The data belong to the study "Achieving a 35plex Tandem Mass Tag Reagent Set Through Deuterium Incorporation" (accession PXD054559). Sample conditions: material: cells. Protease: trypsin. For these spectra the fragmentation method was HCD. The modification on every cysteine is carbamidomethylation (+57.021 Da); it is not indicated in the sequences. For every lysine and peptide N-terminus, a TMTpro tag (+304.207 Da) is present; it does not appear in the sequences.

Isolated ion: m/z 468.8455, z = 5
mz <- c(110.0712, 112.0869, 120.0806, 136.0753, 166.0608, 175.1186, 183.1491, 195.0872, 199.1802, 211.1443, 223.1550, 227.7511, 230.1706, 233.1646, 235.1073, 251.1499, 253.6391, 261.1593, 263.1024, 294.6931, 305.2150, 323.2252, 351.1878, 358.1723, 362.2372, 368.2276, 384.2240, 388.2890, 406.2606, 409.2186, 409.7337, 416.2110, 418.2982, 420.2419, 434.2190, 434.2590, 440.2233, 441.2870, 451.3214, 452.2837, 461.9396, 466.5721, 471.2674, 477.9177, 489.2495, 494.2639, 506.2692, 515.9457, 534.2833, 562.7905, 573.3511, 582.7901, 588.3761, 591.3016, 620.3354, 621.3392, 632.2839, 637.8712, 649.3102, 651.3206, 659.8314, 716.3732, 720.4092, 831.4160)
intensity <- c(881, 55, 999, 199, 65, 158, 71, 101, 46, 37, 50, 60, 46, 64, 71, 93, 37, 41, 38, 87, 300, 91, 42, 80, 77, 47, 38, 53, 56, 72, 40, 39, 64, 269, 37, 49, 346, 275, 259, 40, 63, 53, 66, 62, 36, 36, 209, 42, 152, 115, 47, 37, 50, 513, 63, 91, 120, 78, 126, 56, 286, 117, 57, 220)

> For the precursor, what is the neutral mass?
Neutral mass: 2339.191 Da; formula: (m/z − 1.00728) × 5.

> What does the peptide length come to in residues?
It contains 17 residues.

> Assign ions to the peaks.
imm H (110.07), imm R-NH3 (112.09), imm F (120.08), y1 (175.12), int(HG) (195.09), int(LH-CO) (223.16), int(FL-CO) (233.16), int(SF) (235.11), int(LH) (251.15), y4++ (253.64), int(FL) (261.16), int(DF) (263.10), tag ion (305.22), int(GHR) (351.19), y3 (409.22), y7++ (416.21), b1 (420.24), y11+++ (440.22), y12+++ (477.92), y4-NH3 (489.25), y8++ (494.26), y4 (506.27), b2 (534.28), y9++ (562.79), y10-NH3++ (582.79), y10++ (591.30), b3-NH3 (632.28), b3 (649.31), y11-NH3++ (651.32), y11++ (659.83), y12++ (716.37), y7 (831.42)

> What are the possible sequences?
DNDFLLHGHRPPMPSFR [0.99]